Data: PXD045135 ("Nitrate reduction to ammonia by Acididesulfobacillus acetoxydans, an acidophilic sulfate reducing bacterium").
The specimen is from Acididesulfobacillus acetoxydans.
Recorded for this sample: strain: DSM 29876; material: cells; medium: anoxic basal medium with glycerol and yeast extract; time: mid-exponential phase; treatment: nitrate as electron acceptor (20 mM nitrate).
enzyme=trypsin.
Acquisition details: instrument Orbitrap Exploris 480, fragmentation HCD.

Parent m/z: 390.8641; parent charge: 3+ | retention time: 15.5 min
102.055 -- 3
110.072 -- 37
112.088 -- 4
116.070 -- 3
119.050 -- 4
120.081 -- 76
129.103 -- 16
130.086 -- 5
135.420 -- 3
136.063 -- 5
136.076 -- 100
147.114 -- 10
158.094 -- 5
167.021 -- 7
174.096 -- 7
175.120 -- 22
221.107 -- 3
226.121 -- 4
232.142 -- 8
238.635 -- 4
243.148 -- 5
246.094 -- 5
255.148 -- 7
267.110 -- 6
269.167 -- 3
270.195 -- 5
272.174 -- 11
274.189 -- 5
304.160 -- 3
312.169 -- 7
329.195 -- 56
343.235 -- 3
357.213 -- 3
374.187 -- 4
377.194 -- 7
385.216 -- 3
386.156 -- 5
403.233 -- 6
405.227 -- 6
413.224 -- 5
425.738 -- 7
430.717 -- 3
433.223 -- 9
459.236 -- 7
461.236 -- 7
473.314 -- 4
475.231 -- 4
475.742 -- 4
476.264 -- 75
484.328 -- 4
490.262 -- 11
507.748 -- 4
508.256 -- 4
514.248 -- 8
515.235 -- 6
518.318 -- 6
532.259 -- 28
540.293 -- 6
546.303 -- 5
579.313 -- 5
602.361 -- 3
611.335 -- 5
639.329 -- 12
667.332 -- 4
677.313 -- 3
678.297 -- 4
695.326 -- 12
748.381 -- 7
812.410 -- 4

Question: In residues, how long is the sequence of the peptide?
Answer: 10 amino acid residues.

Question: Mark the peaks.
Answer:
immonium R-17: 112.088
immonium F: 120.081
immonium Y: 136.076
y1-17: 158.094
y1: 175.120
b2-17: 226.121
y4^2+: 238.635
b2: 243.148
NM internal: 246.094
y2-17: 255.148
y2: 272.174
y3-17: 312.169
y3: 329.195
b3: 374.187
y4-17: 459.236
y4: 476.264
b5-18: 514.248
b5-17: 515.235
b5: 532.259
y5: 639.329
a6: 667.332
b6-18: 677.313
b6-17: 678.297
b6: 695.326

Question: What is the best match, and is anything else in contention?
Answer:
1. KNMSAYFGPR	0.99
Likely also present: REFIHEHAHEVR, charge 4, m/z 390.70; its peaks: y2 274.189, y3 403.233, b3 433.223, y4 540.293, b4 546.303, b6 812.410